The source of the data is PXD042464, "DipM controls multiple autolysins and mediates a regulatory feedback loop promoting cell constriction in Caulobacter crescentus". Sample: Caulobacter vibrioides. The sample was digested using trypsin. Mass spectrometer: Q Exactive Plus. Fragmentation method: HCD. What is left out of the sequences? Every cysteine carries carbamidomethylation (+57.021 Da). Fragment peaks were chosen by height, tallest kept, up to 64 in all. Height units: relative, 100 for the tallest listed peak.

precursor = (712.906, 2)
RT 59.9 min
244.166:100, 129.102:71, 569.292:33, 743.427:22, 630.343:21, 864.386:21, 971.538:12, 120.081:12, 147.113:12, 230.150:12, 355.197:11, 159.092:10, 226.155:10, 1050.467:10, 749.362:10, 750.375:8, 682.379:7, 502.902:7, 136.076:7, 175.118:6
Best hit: (-17.03)-QLTKDILGSLEPK 0.99
Modifications: cyclisation to pyroglutamate on the N-terminus
Bond coverage: 6 of 12
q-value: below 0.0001
Measured neutral mass: 1423.797 Da
Order not shown by the fragments: Q1-K4, G8-E11
Explained peaks:
244.166:100 y2, 129.102:71 y1-H2O, 569.292:33 b5, 743.427:22 y7, 630.343:21 y6, 864.386:21 none, 971.538:12 y9, 120.081:12 none, 147.113:12 y1, 230.150:12 internal TK, 355.197:11 y3-H2O, 159.092:10 none, 226.155:10 y2-H2O, 1050.467:10 none, 749.362:10 none, 750.375:8 none, 682.379:7 b6, 502.902:7 none, 136.076:7 none, 175.118:6 none